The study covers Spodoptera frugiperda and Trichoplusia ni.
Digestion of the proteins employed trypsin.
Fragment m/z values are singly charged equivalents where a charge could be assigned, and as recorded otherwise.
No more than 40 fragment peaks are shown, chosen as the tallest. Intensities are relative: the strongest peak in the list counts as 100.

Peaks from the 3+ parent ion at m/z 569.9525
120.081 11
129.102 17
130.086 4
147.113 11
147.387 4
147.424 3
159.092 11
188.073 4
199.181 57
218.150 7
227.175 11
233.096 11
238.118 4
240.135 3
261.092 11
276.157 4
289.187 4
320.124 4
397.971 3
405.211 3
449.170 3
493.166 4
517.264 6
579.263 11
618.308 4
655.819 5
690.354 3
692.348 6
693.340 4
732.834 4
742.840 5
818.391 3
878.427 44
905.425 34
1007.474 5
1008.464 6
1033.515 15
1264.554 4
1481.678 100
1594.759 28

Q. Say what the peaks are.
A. y1 +K 147.11, y2 +A 218.15, y3 +A 289.19, y6 +EAE 618.31, y8 +EA 818.39, y9 +S 905.43, y10 +K 1033.52, y10^2+ 517.26, y14 1481.68, y15 +I 1594.76, b2 +LI 227.18, y1-H2O 129.10, y1-NH3 130.09, y14-NH3^2+ 732.83, a2 199.18, internal GDF 320.12, internal FEK 405.21, immonium F 120.08

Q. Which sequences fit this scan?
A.
- LIGDFEKSEAEAEAAK 99%

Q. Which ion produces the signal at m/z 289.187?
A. m/z 289.187 is y3: the last 3 residues (AAK), charge 1+.

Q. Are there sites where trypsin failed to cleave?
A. Yes, 1; the enzyme did not cut after K7.

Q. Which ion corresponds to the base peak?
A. The signal at m/z 1481.678 corresponds to y14, namely the last 14 residues (GDFEKSEAEAEAAK), charge 1+.

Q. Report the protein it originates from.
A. Proteasome subunit alpha type (LOC113504569, A0A7E5WRF6, Trichoplusia ni), residues 236 to 251.